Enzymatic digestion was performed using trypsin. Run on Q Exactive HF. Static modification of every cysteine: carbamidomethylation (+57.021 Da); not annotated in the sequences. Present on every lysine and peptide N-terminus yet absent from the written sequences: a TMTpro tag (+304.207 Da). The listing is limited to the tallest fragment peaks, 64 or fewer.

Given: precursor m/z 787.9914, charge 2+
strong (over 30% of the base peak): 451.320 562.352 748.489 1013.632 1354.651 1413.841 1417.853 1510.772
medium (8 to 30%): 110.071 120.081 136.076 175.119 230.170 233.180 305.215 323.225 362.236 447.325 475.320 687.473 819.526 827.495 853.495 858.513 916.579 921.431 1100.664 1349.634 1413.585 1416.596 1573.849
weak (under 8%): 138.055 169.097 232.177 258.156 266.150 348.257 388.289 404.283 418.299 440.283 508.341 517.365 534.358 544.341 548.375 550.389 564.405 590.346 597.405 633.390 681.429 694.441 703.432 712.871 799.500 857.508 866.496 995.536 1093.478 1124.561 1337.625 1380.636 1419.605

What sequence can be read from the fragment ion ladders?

With m/z 787.9914 and charge 2+, the precursor has a neutral mass of 1573.968 Da.

Start at 19.018 (water plus a proton) and follow the y series from the C-terminus:
y1 451.320: +432.302 = K(+304.21)
y2 564.405: +113.085 = L/I
y4 748.489: +184.084 = possibly P + S
y5 819.526: +71.037 = A
y6 916.579: +97.053 = P
y7 1013.632: +97.053 = P
y8 1100.664: +87.032 = S
MH+ minus the last y ion: 474.31 = possibly A + V, or G + L/I, after taking off the terminal +304.21

Starting from a proton (1.007), the b series reads from the N-terminus:
b1 362.236: +361.229 = G with the terminal +304.21
b2 475.320: +113.084 = L/I
b3 562.352: +87.032 = S
b(n) 827.495: +265.143 = a gap (residues unknown)

That gives GLSPPA<184.084>LK; these steps do not settle the rest. L = Leu or Ile.

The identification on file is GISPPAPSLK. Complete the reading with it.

Gap 184.084 -> PS (184.085)
Peptide mass: 1573.969 Da (calculated).

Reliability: 0.99
Fragment assignments: 451.320 y1; 564.405 y2; 748.489 y4; 819.526 y5; 916.579 y6; 1013.632 y7; 1100.664 y8; 362.236 b1; 475.320 b2; 562.352 b3; 827.495 b6; 544.341 b3-H2O; 447.325 a2; 534.358 a3; 799.500 a6; 266.150 int. PPA; 305.215 whole tag